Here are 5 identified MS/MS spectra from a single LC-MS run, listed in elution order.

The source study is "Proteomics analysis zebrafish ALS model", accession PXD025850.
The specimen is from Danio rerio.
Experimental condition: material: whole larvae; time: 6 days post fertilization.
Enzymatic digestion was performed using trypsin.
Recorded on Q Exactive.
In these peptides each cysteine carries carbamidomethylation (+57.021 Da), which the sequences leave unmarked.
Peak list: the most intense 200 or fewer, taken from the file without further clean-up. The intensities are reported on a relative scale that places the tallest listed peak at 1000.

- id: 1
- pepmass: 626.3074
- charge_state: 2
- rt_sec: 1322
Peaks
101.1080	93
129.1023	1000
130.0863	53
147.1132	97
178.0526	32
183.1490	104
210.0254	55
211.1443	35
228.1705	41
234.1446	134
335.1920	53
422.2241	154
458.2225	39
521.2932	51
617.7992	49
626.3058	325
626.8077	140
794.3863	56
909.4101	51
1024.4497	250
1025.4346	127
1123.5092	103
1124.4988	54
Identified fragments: 147.1132 y1 | 234.1446 y2 | 335.1920 y3 | 422.2241 y4 | 521.2932 y5 | 794.3863 y8 | 909.4101 y9 | 1024.4497 y10 | 1123.5092 y11 | 228.1705 b2 | 458.2225 b4 | 129.1023 y1-H2O | 130.0863 y1-NH3 | 211.1443 b2-NH3 | 101.1080 a1 | 617.7992 precursor-NH3^2 | 626.3058 precursor^2 | 626.8077 precursor^2 M+1
Matches:
- KVDDGSEVSTSK (confident, 99%)

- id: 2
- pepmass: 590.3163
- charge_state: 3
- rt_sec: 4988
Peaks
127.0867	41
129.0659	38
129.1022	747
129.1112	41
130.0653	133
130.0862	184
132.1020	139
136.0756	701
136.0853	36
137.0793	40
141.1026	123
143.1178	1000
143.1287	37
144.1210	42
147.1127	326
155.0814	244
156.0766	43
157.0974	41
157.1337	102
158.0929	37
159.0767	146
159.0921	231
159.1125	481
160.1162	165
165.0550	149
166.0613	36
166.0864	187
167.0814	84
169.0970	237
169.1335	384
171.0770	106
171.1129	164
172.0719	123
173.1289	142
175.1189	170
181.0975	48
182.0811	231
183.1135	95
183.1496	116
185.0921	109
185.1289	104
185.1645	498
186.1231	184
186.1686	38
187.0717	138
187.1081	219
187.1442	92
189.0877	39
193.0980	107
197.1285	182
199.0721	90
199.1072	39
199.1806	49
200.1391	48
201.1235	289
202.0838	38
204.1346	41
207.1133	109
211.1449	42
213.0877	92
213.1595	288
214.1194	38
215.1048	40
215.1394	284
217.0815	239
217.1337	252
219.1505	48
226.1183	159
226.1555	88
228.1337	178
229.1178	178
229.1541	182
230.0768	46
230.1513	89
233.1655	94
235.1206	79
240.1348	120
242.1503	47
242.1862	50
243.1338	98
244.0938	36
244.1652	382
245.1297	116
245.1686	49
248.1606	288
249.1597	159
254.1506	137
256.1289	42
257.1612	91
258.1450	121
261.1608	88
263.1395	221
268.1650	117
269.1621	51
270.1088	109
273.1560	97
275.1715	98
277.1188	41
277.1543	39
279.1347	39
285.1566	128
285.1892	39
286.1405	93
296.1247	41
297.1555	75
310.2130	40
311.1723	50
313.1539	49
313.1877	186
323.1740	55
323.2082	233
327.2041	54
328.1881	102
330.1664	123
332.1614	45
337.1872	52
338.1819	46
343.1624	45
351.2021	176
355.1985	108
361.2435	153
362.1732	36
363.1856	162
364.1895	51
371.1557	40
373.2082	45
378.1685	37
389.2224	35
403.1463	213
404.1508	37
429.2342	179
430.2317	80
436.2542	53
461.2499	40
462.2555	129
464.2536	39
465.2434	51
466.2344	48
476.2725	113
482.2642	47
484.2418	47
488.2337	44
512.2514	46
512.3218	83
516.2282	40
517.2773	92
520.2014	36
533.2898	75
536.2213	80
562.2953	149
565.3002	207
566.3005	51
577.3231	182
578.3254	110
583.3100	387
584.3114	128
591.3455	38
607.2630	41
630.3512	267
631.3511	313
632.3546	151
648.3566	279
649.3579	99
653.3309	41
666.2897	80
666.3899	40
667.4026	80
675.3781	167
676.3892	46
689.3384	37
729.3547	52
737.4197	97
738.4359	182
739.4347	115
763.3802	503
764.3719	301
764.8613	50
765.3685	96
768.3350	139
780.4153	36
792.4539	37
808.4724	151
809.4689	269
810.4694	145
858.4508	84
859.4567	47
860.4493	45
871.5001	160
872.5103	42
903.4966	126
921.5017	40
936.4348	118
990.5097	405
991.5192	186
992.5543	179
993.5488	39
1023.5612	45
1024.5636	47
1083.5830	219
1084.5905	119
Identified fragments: 147.1127 y1 | 248.1606 y2 | 361.2435 y3 | 476.2725 y4 | 577.3231 y5 | 648.3566 y6 | 763.3802 y7 | 990.5097 y10 | 213.1595 b2 | 328.1881 b3 | 429.2342 b4 | 583.3100 b6 | 129.1022 y1-H2O | 130.0862 y1-NH3 | 230.1513 y2-H2O | 630.3512 y6-H2O | 858.4508 y8-H2O | 565.3002 b6-H2O | 185.1645 a2 | 214.1194 int VGG | 228.1337 int GGL | 254.1506 int GPV | 256.1289 int TPG | 286.1405 int GLD | 311.1723 int GPVG | 327.2041 int VGGL | 330.1664 int LDT | 343.1624 int GGLD | 351.2021 int PGPV | 371.1557 int DTPG | 403.1463 int DATD | 465.2434 int PGPVGG | 186.1686 a2 M+1 | 404.1508 int DATD M+1 | 566.3005 b6-H2O M+1 | 578.3254 y5 M+1 | 584.3114 b6 M+1 | 649.3579 y6 M+1 | 859.4567 y8-H2O M+1 | 991.5192 y10 M+1
Matches:
- VLDTPGPVGGLDATDITK (confident, 99%)
Probable second peptide in the scan: KGVNLPGAAVDLPAVSEK [z=3] - 186.1231 b2 | 363.1856 y3 | 462.2555 y4 | 512.3218 b5 | 533.2898 y5 | 666.3899 b7 | 808.4724 b9

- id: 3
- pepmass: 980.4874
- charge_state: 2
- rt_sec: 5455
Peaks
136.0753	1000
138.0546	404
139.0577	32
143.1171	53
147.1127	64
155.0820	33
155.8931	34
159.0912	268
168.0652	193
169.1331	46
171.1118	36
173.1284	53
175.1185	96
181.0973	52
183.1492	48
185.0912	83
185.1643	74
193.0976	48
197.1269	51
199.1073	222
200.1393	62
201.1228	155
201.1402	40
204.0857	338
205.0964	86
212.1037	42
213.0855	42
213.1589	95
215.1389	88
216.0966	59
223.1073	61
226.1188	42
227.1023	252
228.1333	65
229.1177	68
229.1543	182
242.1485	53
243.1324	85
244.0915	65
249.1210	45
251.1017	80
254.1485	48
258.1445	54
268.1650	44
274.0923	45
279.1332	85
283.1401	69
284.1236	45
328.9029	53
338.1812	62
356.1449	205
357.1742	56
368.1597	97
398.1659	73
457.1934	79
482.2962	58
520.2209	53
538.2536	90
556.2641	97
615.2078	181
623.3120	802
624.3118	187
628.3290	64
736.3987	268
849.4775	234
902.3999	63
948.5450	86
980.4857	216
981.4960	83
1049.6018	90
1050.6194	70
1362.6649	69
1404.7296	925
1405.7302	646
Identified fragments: 175.1185 y1 | 338.1812 y2 | 623.3120 y5 | 736.3987 y6 | 849.4775 y7 | 948.5450 y8 | 1049.6018 y9 | 1404.7296 y12 | 205.0964 b2 | 368.1597 b3 | 980.4857 precursor^2 | 171.1118 int TP-CO | 173.1284 int TV-CO | 181.0973 int TP-H2O | 185.0912 int PS | 185.1643 int VI-CO | 199.1073 int TP | 201.1228 int TV | 213.1589 int VI | 223.1073 int YS-CO | 227.1023 int PE | 251.1017 int YS | 356.1449 int PEE | 457.1934 int TPEE | 136.0753 Y immonium | 624.3118 y5 M+1 | 1405.7302 y12 M+1
Matches:
- FGYSTPEETVIIPSTYR (confident, 99%)

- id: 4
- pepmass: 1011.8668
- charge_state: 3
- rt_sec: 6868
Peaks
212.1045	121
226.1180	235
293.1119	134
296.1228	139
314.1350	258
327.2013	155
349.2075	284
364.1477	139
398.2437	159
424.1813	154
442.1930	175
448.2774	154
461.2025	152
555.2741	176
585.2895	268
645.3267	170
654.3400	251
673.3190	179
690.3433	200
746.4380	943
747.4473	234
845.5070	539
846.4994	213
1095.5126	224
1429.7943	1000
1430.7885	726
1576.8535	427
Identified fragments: 349.2075 y3 | 448.2774 y4 | 746.4380 y7 | 845.5070 y8 | 1429.7943 y14 | 1576.8535 y15 | 293.1119 b2 | 364.1477 b3 | 690.3433 b6 | 673.3190 b6-NH3 | 212.1045 int NP | 226.1180 int PQ | 296.1228 int PTD-H2O | 314.1350 int PTD | 327.2013 int NLV | 442.1930 int PQSE | 461.2025 int FPTD | 555.2741 int PQSEI | 585.2895 int PTDTGI | 654.3400 int PQSEIV | 747.4473 y7 M+1 | 1430.7885 y14 M+1
Matches:
- YEANLVNPQSEIVFPTDTGIVGQIVTTK (fairly confident, 90%)

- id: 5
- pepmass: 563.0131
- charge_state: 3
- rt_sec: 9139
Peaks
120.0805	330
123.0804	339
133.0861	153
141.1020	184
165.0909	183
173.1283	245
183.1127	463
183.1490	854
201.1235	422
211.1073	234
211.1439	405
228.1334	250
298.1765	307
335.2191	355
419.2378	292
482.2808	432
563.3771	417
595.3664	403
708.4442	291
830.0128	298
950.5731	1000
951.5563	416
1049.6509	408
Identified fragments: 482.2808 y4 | 595.3664 y5 | 708.4442 y6 | 950.5731 y8 | 1049.6509 y9 | 228.1334 b2 | 211.1073 b2-NH3 | 298.1765 int PLS
Matches:
- INPLSLVEIILHVAR (fairly confident, 90%)